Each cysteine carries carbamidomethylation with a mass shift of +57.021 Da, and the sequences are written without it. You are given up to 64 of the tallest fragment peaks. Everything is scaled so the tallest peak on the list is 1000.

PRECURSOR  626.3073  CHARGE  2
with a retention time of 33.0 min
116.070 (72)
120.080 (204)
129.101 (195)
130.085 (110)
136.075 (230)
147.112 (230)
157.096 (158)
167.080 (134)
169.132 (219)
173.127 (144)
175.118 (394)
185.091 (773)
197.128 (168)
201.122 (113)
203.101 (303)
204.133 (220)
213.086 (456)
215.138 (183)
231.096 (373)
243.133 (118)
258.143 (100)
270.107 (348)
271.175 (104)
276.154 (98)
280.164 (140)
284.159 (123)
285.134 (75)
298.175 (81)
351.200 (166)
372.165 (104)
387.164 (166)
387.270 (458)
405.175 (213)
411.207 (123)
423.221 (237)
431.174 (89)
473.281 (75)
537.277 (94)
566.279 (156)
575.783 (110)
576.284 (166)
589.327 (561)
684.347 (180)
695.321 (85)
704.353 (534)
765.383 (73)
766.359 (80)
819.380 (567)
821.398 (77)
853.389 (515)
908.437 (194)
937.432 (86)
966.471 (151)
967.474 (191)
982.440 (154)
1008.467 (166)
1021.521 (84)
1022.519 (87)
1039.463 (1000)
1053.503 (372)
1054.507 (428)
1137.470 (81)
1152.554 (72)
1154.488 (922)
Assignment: TEISHFWFGK [99%]
PTMs: none
Chemical formula: C61H82N14O15
Share of listed intensity explained: 22%
Backbone bonds with an ion: 9 of 9
Source protein: Immunity protein 22 (Fjoh_1322, A5FKB1)
Stretches of unproven order: none
Marked peaks: 147.11: y1; 204.13: y2; 351.20: y3; 537.28: y4; 684.35: y5; 821.40: y6; 411.21: y6++; 908.44: y7; 1021.52: y8; 575.78: y9++; 231.10: b2; 129.10: y1-H2O; 130.09: y1-NH3; 213.09: b2-H2O; 203.10: a2; 120.08: immonium F; 1022.52: y8 13C

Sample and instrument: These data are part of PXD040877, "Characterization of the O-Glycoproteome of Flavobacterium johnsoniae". Sampled organism(s): Flavobacterium johnsoniae UW101. Sample conditions: strain: UW101; material: soluble fraction; extract: SDS-PAGE gel bands, trypsin digest. Proteolysis: trypsin. Instrument: Orbitrap Fusion Lumos.